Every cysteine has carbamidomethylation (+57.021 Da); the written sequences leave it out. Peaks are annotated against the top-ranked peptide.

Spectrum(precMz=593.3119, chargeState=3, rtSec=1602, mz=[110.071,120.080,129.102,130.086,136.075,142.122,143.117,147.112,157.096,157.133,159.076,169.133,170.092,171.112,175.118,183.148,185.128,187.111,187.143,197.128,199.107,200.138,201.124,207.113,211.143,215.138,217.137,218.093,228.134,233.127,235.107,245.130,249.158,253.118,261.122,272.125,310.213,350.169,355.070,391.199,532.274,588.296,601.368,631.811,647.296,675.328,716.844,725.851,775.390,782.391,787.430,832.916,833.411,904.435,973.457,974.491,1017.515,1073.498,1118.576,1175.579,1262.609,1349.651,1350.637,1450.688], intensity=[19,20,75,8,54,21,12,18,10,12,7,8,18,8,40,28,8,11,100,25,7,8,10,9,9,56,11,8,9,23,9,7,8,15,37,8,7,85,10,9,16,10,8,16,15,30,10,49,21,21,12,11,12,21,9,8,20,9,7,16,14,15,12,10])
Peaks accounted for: 175.118 y1; 532.274 y4; 647.296 y5; 775.390 y6; 904.435 y7; 1017.515 y8; 1175.579 y10; 588.296 y10^2; 1262.609 y11; 631.811 y11^2; 1349.651 y12; 675.328 y12^2; 1450.688 y13; 725.851 y13^2; 782.391 y14^2; 832.916 y15^2; 215.138 b2; 716.844 y13-18^2; 197.128 b2-18; 310.213 b3-18; 187.143 a2; 159.076 int. GT; 833.411 y15^2+i
Possible peptides: {"ITITSSGTLEKDEIDR": "secure, 99%"}
Chemical formula: C74H128N20O30
Error: +1.9 ppm
Bond coverage: 12 of 15

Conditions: Experimental condition: organism: human gut metagenome; material: feces (ex vivo cultured gut microbiota). The digestion used trypsin. Precursors were fragmented using HCD; instrument: Orbitrap Exploris 480.